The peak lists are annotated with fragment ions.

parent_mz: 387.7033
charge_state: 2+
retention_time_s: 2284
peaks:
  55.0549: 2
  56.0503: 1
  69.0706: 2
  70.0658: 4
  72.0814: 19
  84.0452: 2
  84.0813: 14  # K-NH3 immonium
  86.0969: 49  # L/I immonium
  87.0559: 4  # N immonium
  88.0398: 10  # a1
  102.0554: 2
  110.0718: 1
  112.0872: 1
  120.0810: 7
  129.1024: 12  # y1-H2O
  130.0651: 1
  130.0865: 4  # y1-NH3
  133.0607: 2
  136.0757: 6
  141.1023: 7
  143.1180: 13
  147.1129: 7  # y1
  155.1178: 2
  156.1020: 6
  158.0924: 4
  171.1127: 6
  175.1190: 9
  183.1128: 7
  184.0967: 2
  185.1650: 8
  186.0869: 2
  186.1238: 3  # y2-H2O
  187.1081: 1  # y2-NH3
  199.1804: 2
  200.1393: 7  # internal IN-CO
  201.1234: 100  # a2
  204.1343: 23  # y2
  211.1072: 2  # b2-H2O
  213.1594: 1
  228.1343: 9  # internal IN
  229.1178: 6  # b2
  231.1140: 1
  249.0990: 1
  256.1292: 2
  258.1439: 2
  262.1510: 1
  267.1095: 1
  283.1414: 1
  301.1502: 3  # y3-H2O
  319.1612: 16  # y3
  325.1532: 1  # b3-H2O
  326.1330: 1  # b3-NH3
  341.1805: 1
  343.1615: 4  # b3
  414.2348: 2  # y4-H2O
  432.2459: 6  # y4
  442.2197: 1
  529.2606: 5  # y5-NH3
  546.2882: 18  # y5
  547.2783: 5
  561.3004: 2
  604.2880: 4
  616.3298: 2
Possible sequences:
  DINLDGK | 98%
Modifications: none; Theoretical neutral mass: 773.3919 Da; Mass error: +0.1 ppm; Cleavages seen: 5 of 6; From protein: TonB-dependent receptor (PBR_0283, D8DV04); Order not fixed by the main ion series: D1-I2

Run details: The origin of the sample is Segatella baroniae B14. Recorded for this sample: strain: B14; material: cells; medium: M2-B. The digesting enzyme was trypsin. Tandem mass spectra were obtained on Q Exactive HF by means of HCD fragmentation.